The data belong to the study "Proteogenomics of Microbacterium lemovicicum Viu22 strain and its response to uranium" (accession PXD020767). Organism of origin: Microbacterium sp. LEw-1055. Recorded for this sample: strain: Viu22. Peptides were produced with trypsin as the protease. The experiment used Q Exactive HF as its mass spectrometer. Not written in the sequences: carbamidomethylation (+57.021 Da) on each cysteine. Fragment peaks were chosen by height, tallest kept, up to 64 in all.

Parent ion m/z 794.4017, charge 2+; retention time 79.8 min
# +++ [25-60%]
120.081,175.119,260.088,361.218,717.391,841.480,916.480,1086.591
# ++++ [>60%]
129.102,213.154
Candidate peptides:
1. SGDLEGIQAGLADSVR | 90%
Modifications: none
Intensity explained: 50%
Backbone bonds with an ion: 6 of 15
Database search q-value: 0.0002
Labelled peaks: 175.119 is y1, 260.088 is b3, 361.218 is y3, 717.391 is y7, 916.480 is y9, 1086.591 is y11